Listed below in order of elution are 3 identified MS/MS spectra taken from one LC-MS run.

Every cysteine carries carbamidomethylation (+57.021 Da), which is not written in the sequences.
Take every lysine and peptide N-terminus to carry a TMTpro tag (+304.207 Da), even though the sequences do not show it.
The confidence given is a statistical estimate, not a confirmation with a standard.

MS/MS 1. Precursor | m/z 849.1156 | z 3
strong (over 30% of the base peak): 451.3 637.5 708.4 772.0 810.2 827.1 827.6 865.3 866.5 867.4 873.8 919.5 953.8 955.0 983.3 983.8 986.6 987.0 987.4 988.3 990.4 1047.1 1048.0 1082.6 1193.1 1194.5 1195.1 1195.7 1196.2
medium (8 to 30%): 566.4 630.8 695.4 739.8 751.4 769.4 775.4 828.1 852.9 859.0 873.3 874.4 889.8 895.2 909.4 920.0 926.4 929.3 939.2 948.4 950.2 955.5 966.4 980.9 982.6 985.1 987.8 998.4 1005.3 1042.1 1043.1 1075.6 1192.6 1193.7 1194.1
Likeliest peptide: YKAAFAECCQAADK
How sure: very high, 99%
Could also be: none
Chemical formula: C93[13C]21H180N22[15N]6O32S2 | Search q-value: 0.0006 | Precursor neutral mass: 2544.325 Da
Labelled peaks:
* 451.3 = y_1
* 566.4 = y_2
* 637.5 = y_3
* 708.4 = y_4
* 630.8 = b_6 2+
* 695.4 = b_7 2+
* 775.4 = b_8 2+
* 919.5 = b_10 2+
* 955.0 = b_11 2+
* 990.4 = b_12 2+

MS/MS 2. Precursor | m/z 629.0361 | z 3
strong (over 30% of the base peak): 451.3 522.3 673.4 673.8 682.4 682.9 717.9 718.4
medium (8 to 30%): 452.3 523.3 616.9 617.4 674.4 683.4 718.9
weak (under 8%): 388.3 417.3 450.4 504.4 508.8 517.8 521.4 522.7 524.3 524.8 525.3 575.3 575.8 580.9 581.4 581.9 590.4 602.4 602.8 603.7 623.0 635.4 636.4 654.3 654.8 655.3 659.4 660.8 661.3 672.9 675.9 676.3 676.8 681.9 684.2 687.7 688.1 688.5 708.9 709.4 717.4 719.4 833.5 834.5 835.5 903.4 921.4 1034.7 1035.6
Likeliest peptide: GIDPFSLDTLAK
How sure: very high, 99%
Could also be: none
Chemical formula: C74[13C]14H143N15[15N]4O25 | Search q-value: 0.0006 | Precursor neutral mass: 1884.086 Da
Labelled peaks:
* 451.3 = y_1
* 522.3 = y_2
* 635.4 = y_3
* 590.4 = b_3
* 921.4 = b_6
* 682.4 = b_10 2+
* 717.9 = b_11 2+
* 504.4 = y_2-H2O
* 617.4 = y_3-H2O
* 508.8 = b_7-H2O 2+
* 616.9 = b_9-H2O 2+
* 673.4 = b_10-H2O 2+
* 452.3 = y_1 isotope
* 636.4 = y_3 isotope

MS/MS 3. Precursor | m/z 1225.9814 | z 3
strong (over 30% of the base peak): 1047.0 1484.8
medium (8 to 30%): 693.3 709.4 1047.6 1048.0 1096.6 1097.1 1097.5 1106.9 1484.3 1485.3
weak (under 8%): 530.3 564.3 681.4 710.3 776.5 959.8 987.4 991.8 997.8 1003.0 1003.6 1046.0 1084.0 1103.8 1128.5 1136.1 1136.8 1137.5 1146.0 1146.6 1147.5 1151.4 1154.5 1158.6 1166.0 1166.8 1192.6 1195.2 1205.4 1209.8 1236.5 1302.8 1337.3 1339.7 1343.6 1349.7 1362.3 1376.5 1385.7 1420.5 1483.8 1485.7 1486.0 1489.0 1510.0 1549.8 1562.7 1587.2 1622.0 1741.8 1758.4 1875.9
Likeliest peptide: EAGFPPGVVNIVPGYGPTAGAAISSHMDIDK
How sure: high, 90%
Could also be: none
Chemical formula: C153[13C]14H261N37[15N]4O49S | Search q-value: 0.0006 | Precursor neutral mass: 3674.922 Da
Labelled peaks:
* 1236.5 = y_8
* 1349.7 = y_9
* 1096.6 = y_19 2+
* 1146.0 = y_20 2+
* 1484.3 = y_27 2+
* 709.4 = b_4
* 1158.6 = b_9
* 1385.7 = b_11
* 1484.8 = b_12
* 1376.5 = b_26 2+
* 776.5 = y_4-H2O
* 693.3 = y_18-H2O 3+ or b_11 2+
* 710.3 = b_4 isotope

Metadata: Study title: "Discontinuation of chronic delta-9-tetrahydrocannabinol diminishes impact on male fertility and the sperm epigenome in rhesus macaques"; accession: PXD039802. Sample organism: Macaca mulatta. Seminal fluid proteins digested on S-Trap micro with trypsin, labelled with TMTpro 18-plex in two plexes with pooled references; 2D reversed-phase fractionation (20 fractions), 140-min LC, Orbitrap Fusion SPS-MS3. Recorded for this sample: run type: fraction series; material: seminal fluid; mixed conditions: pre-THC, moderate THC, heavy THC and post-discontinuation samples plus pooled reference. Digestion protease: trypsin. The instrument in this experiment was Orbitrap Fusion. Fragment tolerance: 0.5 m/z.